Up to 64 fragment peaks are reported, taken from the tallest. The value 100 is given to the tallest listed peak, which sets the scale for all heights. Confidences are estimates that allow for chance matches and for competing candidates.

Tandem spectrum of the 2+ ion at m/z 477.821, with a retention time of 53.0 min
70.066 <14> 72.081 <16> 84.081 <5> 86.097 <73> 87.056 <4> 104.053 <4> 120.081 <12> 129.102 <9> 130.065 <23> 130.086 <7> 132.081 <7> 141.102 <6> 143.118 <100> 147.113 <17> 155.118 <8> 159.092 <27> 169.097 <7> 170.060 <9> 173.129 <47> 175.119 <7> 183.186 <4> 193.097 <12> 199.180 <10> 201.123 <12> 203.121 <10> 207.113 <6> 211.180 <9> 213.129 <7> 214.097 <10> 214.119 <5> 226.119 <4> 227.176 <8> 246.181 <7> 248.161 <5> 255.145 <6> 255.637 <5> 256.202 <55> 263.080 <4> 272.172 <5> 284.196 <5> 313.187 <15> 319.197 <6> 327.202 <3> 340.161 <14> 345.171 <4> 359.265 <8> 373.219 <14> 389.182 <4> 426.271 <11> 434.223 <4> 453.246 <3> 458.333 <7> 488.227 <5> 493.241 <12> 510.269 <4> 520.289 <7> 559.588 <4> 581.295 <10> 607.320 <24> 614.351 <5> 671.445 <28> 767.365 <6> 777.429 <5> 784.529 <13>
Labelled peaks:
147.113	y1 +K
246.181	y2 +V
359.265	y3 +I
458.333	y4 +V
671.445	y6 +NV
784.529	y7 +L
284.196	b2 +[Carbamidomethyl]-LL
129.102	y1-H2O
130.086	y1-NH3
143.118	a1
256.202	a2
214.119	NV internal
313.187	NVV internal
327.202	LNV internal
426.271	LNVV internal
72.081	imm V
84.081	imm K-NH3
86.097	imm L/I
87.056	imm N
Potential peptides:
1) [Carbamidomethyl]-LLNVVIVK | 75%

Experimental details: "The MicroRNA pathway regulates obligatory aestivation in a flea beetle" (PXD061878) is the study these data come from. organism=Psylliodes chrysocephalus. Recorded for this sample: material: whole body, adult females (pool of 4). Digested with trypsin. Fragment spectra were generated by HCD and measured on Q Exactive.